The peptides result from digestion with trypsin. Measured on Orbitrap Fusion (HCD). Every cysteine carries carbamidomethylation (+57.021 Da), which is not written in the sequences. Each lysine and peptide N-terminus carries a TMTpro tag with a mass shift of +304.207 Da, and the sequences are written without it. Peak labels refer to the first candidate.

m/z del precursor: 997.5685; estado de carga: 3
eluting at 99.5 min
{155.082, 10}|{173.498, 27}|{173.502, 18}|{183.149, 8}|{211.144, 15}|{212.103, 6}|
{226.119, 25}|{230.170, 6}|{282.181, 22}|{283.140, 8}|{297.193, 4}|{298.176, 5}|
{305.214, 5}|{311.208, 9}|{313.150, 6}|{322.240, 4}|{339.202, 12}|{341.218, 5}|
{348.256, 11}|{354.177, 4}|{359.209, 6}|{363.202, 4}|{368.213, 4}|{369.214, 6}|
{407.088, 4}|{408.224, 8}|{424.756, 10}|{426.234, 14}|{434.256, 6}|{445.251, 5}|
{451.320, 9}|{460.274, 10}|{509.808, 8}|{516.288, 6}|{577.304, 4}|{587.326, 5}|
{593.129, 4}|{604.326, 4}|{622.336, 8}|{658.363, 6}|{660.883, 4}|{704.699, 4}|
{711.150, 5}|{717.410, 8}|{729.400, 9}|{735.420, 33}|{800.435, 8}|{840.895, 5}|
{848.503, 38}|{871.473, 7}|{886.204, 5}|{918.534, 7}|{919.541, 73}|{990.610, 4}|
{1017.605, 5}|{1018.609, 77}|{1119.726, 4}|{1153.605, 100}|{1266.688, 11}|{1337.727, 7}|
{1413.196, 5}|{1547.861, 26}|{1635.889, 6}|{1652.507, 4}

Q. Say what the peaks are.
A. 445.251 [y5]; 516.288 [y6]; 587.326 [y7]; 658.363 [y8]; 729.400 [y9]; 800.435 [y10]; 871.473 [y11]; 1153.605 [y14]; 577.304 [y14^2]; 1266.688 [y15]; 1337.727 [y16]; 1547.861 [y18]; 434.256 [b1]; 622.336 [b3]; 735.420 [b4]; 848.503 [b5]; 919.541 [b6]; 1018.609 [b7]; 604.326 [b3-H2O]; 717.410 [b4-H2O]; 990.610 [a7]; 155.082 [int(PG)]; 183.149 [int(PL-CO)]; 211.144 [int(PL)]; 212.103 [int(PN)]; 226.119 [int(PGA)]; 282.181 [int(PLA)]; 283.140 [int(PNA)]; 298.176 [int(LSP)]; 339.202 [int(PGAL)]; 354.177 [int(PNAA)]; 369.214 [int(ALSP)]; 426.234 [int(PGALS)]; 305.214 [tag ion]

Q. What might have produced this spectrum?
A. {"ETSLLAVPGALSPLAIPNAAAAAAAAAAGR": 0.99}

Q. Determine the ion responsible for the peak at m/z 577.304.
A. Peak m/z 577.304 -> y14^2: the last 14 residues (PNAAAAAAAAAAGR), charge 2+.